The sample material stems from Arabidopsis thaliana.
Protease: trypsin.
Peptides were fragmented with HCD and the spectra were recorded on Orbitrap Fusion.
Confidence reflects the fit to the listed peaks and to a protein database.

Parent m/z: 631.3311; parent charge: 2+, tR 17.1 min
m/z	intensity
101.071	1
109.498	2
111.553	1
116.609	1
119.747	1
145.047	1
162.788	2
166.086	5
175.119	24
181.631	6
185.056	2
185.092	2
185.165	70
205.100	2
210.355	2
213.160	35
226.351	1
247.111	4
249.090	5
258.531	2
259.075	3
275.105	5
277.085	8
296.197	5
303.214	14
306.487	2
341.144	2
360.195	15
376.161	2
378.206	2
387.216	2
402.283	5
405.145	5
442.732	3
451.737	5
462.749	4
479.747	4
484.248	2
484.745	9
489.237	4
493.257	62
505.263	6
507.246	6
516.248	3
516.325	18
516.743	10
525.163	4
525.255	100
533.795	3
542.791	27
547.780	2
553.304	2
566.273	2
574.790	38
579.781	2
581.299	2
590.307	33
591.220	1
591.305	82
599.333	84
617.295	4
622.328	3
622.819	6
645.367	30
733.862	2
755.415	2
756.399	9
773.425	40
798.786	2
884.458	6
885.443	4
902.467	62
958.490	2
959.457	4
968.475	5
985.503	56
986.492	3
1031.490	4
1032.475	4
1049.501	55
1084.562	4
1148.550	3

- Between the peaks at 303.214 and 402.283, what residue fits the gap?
  For a gap of 99.069, the match is valine (V), with residue mass 99.068.

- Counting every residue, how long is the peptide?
  A total of 10 residues.

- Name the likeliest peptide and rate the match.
  LVM[Oxidation]EQENVKR
Match probability: 99%
Not ruled out: none in contention

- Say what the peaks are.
  immonium Q (101.071), y_1 (175.119), a_2 (185.165), b_2 (213.160), internal VM[Oxidation] (247.111), internal M[Oxidation]E-CO (249.090), internal M[Oxidation]E-H2O (259.075), internal M[Oxidation]E (277.085), b_3-CH4SO (296.197), y_2 (303.214), b_3 (360.195), y_6^2 (387.216), y_3 (402.283), internal M[Oxidation]EQ (405.145), y_7-H2O^2 (442.732), y_7^2 (451.737), b_4 (489.237), y_8-CH4SO^2 (493.257), y_8-H2O^2 (516.248), y_4 (516.325), y_8-NH3^2 (516.743), y_8^2 (525.255), y_9-CH4SO^2 (542.791), y_9-NH3^2 (566.273), y_9^2 (574.790), precursor-CH4SO^2 (599.333), b_5 (617.295), precursor-H2O^2 (622.328), precursor-NH3^2 (622.819), y_5 (645.367), y_6-H2O (755.415), y_6-NH3 (756.399), y_6 (773.425), y_7-H2O (884.458), y_7-NH3 (885.443), y_7 (902.467), b_8 (959.457), y_8-CH4SO (985.503), y_8-H2O (1031.490), y_8-NH3 (1032.475), y_8 (1049.501)

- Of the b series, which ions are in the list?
  b2, b3, b4, b5 and b8.

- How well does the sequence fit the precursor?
  By calculation the m/z is 631.3321, which means an error of -1.6 ppm.

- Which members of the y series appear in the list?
  y1, y2, y3, y4, y5, y6, y7, y8 and y9.